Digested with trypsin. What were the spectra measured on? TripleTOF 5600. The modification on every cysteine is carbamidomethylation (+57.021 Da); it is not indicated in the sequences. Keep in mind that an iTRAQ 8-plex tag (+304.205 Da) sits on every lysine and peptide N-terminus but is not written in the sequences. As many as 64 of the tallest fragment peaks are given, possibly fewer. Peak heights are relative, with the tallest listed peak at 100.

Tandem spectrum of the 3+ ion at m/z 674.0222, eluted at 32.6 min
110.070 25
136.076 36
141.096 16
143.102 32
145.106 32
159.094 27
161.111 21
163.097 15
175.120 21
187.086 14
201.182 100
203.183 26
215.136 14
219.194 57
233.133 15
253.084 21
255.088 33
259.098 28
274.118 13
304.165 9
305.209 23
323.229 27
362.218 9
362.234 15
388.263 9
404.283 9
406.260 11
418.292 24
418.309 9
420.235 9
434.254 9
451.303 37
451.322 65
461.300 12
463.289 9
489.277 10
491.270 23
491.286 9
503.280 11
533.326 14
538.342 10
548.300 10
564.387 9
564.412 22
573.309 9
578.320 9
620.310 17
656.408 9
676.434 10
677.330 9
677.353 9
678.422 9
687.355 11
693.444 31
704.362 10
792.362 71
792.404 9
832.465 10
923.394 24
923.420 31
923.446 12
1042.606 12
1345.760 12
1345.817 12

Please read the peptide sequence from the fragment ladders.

At charge 3+, a precursor m/z of 674.0222 gives a neutral mass of 2019.045 Da.

y ions read from the C-terminal end; the starting point is water plus a proton (19.018):
y1 451.322: +432.304 = K(+304.21)
y2 564.412: +113.090 = L/I
y3 693.444: +129.032 = E
MH+ - last y ion: 1326.61 = unidentified residues

Reading from the N-terminal end, the b series starts at a proton (1.007):
b1 362.234: +361.227 = G with the terminal +304.21
b2 491.270: +129.036 = E
b3 620.310: +129.040 = E
b4 677.330: +57.020 = G
b5 792.362: +115.032 = perhaps D
b6 923.420: +131.058 = M

Given the precursor mass, the b ion at 923.420 and the y ion at 693.444 break bonds that are 404.20 apart: unidentified residues

Putting the steps together: GEEG[115.032]M[404.20]ELK. This is not a full sequence. L = Leu or Ile.

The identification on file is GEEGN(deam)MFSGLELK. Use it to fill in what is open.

N(deam) weighs 115.027, for the gap of 115.032.
FSGL weighs 404.206, for the gap of 404.20.
Its calculated mass is 2019.044 Da, and the precursor gives 2019.045.

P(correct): 99%
Peak identities: b1+ (362.234), y1+ (451.322), a2+ (463.289), b2+ (491.270), y2+ (564.412), b3+ (620.310), b4+ (677.330), y3+ (693.444), b5+ (792.362), b6+ (923.420)